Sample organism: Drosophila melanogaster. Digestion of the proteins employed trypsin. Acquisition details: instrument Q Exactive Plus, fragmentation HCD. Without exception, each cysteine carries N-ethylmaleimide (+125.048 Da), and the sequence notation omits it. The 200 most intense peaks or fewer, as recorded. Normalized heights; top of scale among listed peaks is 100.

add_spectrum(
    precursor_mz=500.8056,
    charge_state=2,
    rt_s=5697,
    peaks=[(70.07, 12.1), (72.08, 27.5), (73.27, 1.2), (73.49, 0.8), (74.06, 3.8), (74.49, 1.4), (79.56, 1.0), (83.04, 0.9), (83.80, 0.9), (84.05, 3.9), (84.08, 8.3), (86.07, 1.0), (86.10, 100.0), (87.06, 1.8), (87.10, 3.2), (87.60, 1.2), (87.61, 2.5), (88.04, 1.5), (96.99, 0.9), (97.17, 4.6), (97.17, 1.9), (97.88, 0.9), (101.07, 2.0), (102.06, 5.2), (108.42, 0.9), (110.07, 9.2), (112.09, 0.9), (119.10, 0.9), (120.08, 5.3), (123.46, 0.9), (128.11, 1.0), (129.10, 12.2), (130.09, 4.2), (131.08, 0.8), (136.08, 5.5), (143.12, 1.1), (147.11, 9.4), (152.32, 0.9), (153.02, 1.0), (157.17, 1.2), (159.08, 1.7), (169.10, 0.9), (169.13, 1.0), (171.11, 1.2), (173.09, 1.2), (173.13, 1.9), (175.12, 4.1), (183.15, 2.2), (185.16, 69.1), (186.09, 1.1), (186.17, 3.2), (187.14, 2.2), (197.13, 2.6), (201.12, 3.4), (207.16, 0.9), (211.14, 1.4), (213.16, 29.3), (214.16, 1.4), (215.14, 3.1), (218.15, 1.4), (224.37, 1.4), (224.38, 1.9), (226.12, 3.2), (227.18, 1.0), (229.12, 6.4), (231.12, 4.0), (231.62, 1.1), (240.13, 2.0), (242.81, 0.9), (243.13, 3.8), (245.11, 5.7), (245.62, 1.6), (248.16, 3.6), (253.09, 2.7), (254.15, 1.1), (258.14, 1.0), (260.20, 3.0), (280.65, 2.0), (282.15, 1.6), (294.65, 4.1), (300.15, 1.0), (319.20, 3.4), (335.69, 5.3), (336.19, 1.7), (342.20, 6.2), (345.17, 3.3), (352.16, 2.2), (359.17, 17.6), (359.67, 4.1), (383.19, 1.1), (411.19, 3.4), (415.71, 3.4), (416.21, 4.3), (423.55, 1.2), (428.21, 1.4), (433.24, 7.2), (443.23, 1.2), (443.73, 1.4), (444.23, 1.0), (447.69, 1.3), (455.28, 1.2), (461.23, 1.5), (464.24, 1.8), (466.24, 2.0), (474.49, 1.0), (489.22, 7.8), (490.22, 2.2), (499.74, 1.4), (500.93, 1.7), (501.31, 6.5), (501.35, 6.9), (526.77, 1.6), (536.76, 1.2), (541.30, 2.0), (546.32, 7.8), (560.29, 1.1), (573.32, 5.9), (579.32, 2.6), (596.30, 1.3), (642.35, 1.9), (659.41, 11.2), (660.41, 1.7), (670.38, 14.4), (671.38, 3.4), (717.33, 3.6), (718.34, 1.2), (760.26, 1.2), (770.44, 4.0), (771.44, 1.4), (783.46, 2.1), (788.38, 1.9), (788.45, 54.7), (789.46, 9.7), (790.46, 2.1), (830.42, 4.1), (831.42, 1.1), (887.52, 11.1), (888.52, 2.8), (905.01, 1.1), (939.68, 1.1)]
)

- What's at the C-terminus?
  Residue: lysine (K).

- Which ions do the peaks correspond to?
  72.08: imm. V
74.06: imm. T
84.05: imm. E-H2O
84.08: imm. K-NH3
86.10: imm. L/I
87.06: imm. N
87.10: imm. L/I 13C
102.06: imm. E
129.10: y_1-H2O
130.09: y_1-NH3
147.11: y_1
173.09: internal AT
185.16: a_2
186.09: internal NA
186.17: a_2 13C
201.12: internal VE-CO
213.16: b_2
214.16: b_2 13C
215.14: internal EI-CO
227.18: internal II
229.12: internal VE
243.13: internal EI
248.16: y_2
319.20: y_3
342.20: b_3
416.21: y_4-NH3
433.24: y_4
455.28: b_4
546.32: y_5
659.41: y_6
660.41: y_6 13C
770.44: y_7-H2O
771.44: y_7-H2O 13C
788.45: y_7
789.46: y_7 13C
790.46: y_7 13C2
887.52: y_8
888.52: y_8 13C

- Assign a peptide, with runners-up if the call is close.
  1. IVEIINATK (prob. 0.99)
Further peaks fit a co-eluting peptide: HDVHVELPPSELK, 3+, precursor 500.60. Ions: b_2 253.09, y_2 260.20, b_3 352.16, b_4 489.22, y_5 573.32, y_6 670.38, b_6 717.33, y_7 783.46, b_7 830.42